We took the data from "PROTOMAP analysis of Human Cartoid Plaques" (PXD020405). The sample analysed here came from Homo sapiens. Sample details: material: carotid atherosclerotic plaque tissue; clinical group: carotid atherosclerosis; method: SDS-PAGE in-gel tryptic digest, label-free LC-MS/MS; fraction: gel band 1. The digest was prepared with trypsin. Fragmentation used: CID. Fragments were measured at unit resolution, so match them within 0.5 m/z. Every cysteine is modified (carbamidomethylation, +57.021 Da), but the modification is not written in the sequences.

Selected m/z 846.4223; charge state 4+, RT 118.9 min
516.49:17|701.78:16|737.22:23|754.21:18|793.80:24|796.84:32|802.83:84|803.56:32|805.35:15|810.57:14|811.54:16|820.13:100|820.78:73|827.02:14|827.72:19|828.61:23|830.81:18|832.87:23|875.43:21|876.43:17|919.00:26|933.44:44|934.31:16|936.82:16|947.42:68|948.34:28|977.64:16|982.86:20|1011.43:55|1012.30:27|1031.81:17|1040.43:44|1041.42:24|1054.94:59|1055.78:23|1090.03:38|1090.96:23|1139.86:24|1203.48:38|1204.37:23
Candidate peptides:
  CEEGVTVTTPSLSGAGSYLALPALTN[+0.9840]THHELR (0.40)
  other (0.60)
Precursor neutral mass: 3381.660 Da
Ion assignments: [(802.83, "y23 3+"), (875.43, "y15 2+"), (919.00, "y16 2+"), (947.42, "y17 2+"), (1011.43, "y19 2+"), (1054.94, "y20 2+"), (1203.48, "y23 2+")]